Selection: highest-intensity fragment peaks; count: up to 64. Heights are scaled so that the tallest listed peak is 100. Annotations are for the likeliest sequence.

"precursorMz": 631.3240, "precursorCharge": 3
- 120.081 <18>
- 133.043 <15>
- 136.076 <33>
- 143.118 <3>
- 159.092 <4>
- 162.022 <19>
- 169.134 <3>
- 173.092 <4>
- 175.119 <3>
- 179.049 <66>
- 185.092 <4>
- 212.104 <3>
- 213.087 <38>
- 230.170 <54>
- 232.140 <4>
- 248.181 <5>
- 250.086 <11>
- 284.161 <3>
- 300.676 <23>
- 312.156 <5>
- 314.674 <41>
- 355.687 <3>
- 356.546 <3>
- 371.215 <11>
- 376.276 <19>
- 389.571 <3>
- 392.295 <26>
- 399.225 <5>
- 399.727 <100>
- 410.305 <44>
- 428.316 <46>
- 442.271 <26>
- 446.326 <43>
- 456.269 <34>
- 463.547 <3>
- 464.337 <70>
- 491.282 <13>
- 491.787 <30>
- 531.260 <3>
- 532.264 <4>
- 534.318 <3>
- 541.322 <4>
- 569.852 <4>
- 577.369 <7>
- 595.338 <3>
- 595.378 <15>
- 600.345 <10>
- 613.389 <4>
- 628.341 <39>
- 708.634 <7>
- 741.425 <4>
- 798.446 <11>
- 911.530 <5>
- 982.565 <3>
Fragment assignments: y1+ at 179.049 | y2+ at 250.086 | b3+ at 491.282 | b4+ at 628.341 | b4++ at 314.674 | b5+ at 741.425 | b5++ at 371.215 | b6+ at 798.446 | b6++ at 399.727 | b7+ at 911.530 | b7++ at 456.269 | b8+ at 982.565 | b8++ at 491.787 | b9++ at 541.322 | a4+ at 600.345 | internal PD-CO at 185.092 | internal PD at 213.087 | internal VPD at 312.156 | immonium F at 120.081 | immonium C(cam) at 133.043 | immonium Y at 136.076 | intact tag at 230.170
Shortlist:
#1 [TMT6plex]-GFGHIGIAVPDVYSAC[Carbamidomethyl] - 99%
Mods: a TMT 6/10/11-plex tag on the N-terminus and carbamidomethylation on C16
Elemental formula: C83[13C]4H131N20[15N]O24S
Calculated mass: 1890.9501 Da
Explained intensity: 57%
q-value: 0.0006
Protein match: Lactoylglutathione lyase (Glo1, Q9CPU0)
Location: 124-139
Protein's organism: Mus musculus
Termini: one end was not made by the enzyme
Order taken from the database: G1-G3, P10-S14

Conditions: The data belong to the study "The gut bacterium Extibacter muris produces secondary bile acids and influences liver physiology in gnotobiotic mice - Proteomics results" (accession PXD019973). Source organism: Mus musculus. Conditions of this sample: material: liver. The proteins underwent trypsin digestion. The instrument was Q Exactive HF.